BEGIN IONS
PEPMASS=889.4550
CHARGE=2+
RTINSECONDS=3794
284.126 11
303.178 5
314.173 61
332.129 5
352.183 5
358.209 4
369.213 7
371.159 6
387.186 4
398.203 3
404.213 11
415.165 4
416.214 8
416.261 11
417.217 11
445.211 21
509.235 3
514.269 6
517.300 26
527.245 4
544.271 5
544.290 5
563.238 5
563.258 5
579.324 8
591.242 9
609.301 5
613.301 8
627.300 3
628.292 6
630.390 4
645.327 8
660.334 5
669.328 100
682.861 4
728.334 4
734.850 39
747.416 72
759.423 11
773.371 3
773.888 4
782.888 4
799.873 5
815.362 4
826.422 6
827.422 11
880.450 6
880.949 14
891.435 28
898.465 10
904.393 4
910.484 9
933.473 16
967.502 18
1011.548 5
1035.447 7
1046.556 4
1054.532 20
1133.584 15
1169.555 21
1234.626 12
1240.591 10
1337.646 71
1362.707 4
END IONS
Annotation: 517.300 y4, 933.473 y7, 1133.584 y9, 880.949 precursor-NH3 2+, 1234.626 y10, 827.422 b8-H2O, 759.423 y6, 404.213 y3, 645.327 b6, 416.214 b4, 628.292 b6-NH3, 880.450 precursor-H2O 2+, 544.271 b5, 609.301 y10-NH3 2+, 387.186 y3-NH3, 527.245 b5-NH3, 773.888 y13-NH3 2+, 1046.556 y8, 630.390 y5, 1362.707 y11, 773.371 y13-H2O 2+, 398.203 b4-H2O, 627.300 b6-H2O
Putative peptide: LTNSQTSLC(pam)EILQEK
Match probability: 0.99
Runners-up: none found
Modified residues: propionamide on C9 | Elemental formula: C74H128N20O28S | Monoisotopic mass: 1776.8928 Da | Mass error: +1.5 ppm | Matched intensity: 23% | Bonds covered: 9 of 14 | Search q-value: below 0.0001 | Species: Homo sapiens

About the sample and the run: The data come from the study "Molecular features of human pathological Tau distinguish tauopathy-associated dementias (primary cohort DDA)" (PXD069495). Material from Homo sapiens was analysed. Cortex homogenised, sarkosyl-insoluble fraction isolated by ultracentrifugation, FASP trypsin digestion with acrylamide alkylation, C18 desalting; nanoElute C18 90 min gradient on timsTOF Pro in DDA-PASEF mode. Proteins were proteolysed with trypsin. Source instrument: timsTOF Pro.